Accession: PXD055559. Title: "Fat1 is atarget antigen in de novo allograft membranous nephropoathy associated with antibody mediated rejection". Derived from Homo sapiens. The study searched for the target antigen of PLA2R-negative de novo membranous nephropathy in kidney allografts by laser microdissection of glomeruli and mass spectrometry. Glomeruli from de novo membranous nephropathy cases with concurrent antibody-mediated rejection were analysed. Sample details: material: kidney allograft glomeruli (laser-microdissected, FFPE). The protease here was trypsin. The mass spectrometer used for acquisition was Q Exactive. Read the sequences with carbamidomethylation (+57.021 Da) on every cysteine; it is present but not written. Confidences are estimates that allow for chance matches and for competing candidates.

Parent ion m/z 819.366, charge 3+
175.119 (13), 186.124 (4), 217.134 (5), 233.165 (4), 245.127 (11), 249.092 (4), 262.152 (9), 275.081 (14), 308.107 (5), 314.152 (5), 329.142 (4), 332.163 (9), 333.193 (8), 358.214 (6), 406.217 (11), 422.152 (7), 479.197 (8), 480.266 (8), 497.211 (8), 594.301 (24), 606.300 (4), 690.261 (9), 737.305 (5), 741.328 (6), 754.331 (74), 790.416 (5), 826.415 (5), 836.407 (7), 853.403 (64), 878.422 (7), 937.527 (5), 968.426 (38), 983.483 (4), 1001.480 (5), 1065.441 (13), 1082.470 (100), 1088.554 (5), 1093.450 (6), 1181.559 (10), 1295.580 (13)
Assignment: FTTM[Oxidation]PFLFCNVNDVCNFASR
Estimated confidence: confident, 99%
Modified residues: oxidation on M4 | Elemental formula: C108H158N28O32S3 | Theoretical neutral mass: 2455.0759 Da | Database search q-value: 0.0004 | Protein: Collagen alpha-3(IV) chain (COL4A3, Q01955) | Location: 1497-1516 | Species: Homo sapiens | Neutral mass: 2455.076 Da | Order taken from the database: F1-M4, P5-F6, L7-F8, N10-V11, N16-A18
Annotation: y1 175.119, y2-NH3 245.127, internal TM[Oxidation] 249.092, y2 262.152, internal CN 275.081, internal FC 308.107, b3-H2O 332.163, internal PFL 358.214, internal FCN 422.152, b4-H2O 479.197, b4 497.211, y5 594.301, y6-NH3 737.305, b6 741.328, y6 754.331, b7-CH4SO 790.416, b7-H2O 836.407, y7 853.403, y8 968.426, b8 1001.480, y9-NH3 1065.441, y9 1082.470, y11 1295.580